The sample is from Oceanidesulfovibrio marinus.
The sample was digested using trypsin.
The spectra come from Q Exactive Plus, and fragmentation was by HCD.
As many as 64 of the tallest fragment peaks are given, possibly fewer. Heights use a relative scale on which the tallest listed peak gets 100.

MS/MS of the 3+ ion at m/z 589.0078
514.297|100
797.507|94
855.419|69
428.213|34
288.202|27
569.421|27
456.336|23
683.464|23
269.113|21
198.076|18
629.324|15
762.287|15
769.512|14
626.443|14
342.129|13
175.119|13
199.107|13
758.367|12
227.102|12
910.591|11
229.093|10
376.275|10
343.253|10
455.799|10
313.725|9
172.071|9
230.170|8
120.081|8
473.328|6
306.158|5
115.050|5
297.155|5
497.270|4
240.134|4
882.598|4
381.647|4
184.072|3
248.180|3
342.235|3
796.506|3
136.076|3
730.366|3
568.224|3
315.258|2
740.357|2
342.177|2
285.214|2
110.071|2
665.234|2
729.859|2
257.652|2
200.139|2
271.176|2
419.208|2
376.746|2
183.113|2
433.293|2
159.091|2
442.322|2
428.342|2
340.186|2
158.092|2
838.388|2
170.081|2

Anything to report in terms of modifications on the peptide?
Yes. Reportable: a TMT 6/10/11-plex tag on the N-terminus.

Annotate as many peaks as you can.
y1	175.119
y2	288.202
y4	514.297
y4^2+	257.652
y5	629.324
y6	758.367
y7	855.419
y7^2+	428.213
b1	343.253
b2	456.336
b3	569.421
b4	626.443
b5	683.464
b6	797.507
b7	910.591
y1-NH3	158.092
y2-NH3	271.176
y4-NH3	497.270
y5-H2O^2+	306.158
y6-H2O	740.357
y7-NH3	838.388
y7-H2O^2+	419.208
a1	315.258
a2	428.342
a6	769.512
a7	882.598
internal-GG	115.050
internal-GN	172.071
internal-PE-CO	199.107
internal-PE	227.102
internal-GGN	229.093
internal-LPE	340.186
internal-PED	342.129
internal-LGGN	342.177
internal-PEDPE	568.224
intact tag	230.170

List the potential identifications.
[TMT6plex]-LLLGGNLPEDPELR - confident